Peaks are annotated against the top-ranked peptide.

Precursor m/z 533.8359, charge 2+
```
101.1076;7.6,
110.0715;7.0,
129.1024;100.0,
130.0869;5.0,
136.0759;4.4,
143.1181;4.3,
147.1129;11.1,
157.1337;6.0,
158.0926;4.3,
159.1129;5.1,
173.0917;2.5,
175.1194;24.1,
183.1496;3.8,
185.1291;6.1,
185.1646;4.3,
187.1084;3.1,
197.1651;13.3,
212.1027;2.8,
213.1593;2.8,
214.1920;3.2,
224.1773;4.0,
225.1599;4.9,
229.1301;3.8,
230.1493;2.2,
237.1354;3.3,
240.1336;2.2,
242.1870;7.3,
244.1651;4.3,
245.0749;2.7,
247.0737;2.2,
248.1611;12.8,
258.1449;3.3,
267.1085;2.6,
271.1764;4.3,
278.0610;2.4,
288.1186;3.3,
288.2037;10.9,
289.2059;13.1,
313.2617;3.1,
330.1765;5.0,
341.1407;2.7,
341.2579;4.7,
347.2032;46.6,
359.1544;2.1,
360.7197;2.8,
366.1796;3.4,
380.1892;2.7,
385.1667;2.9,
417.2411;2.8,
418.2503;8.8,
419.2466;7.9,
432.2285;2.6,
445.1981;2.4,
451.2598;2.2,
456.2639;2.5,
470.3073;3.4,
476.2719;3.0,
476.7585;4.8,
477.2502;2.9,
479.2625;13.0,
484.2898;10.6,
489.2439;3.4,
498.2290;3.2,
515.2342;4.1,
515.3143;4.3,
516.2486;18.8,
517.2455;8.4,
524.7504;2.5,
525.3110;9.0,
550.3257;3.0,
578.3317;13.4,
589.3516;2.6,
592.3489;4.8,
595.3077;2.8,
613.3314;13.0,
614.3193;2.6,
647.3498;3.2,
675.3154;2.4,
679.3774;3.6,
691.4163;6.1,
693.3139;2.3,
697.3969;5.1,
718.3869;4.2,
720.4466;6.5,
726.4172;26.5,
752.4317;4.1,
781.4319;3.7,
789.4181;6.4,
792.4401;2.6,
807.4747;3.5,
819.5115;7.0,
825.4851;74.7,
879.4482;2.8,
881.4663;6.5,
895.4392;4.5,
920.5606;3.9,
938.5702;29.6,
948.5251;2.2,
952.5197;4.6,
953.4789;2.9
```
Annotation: a1 101.1076, imm H 110.0715, y1-H2O 129.1024, y1-NH3 130.0869, y1 147.1129, a2 214.1920, b2-H2O 224.1773, b2-NH3 225.1599, y2-H2O 230.1493, b2 242.1870, y2 248.1611, a3 313.2617, b3 341.2579, int(EHV) 366.1796, int(VIEH) 479.2625, y4 484.2898, y5 613.3314, b6 720.4466, y6 726.4172, y7-H2O 807.4747, b7 819.5115, y7 825.4851, b8 920.5606, y8 938.5702
Top candidate: KIVIEHVTK - very high
Mods: none
Chemical formula: C49H87N13O13
Explained intensity: 47%
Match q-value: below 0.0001
Protein match: Uncharacterized protein (MMP0432, Q6M040)
Position in protein: 158-166
Stretches of unproven order: none

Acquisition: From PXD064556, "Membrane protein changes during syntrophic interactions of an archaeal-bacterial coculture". Species in the dataset: Nitratidesulfovibrio vulgaris str. Hildenborough and Methanococcus maripaludis S2. Recorded for this sample: treatment: monoculture; material: whole cells; medium: CCMA medium, anaerobic, 37 °C; time: stationary phase. Digestion of the proteins employed trypsin. These are HCD spectra acquired on Orbitrap Exploris 480.